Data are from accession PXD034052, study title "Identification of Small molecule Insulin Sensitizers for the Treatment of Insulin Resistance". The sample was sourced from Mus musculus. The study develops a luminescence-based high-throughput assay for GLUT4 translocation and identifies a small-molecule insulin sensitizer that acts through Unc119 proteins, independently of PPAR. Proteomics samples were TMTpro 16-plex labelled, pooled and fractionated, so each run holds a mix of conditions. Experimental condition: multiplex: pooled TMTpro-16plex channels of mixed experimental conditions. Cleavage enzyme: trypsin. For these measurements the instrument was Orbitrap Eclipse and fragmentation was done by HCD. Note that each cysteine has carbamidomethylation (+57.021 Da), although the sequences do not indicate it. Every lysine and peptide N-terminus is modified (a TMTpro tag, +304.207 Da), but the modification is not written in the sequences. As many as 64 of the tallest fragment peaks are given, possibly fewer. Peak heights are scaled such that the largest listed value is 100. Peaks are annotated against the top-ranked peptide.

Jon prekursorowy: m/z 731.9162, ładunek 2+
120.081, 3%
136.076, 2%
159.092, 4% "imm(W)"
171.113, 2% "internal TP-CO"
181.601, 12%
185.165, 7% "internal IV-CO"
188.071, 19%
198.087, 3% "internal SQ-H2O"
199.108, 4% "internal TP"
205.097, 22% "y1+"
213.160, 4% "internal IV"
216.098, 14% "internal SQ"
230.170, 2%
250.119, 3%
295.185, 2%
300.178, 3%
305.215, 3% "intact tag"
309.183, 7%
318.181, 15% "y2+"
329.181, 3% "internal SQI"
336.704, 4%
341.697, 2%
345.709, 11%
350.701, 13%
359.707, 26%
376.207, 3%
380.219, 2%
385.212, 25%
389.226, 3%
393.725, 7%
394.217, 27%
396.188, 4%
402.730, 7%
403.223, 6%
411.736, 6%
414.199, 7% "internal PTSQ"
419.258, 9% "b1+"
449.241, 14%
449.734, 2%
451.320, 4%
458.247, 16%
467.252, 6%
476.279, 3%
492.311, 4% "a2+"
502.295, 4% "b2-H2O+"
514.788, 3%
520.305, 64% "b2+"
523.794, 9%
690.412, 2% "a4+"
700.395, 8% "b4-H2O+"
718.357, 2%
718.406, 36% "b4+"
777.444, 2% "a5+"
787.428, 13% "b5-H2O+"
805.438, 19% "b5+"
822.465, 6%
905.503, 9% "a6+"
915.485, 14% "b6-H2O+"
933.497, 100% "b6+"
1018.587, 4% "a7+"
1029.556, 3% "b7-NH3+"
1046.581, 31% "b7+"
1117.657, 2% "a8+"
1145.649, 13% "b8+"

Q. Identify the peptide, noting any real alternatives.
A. {"NTPTSQIVLW": "high"}

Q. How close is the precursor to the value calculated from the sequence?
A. m/z (calc) = 731.9149; error = +1.8 ppm.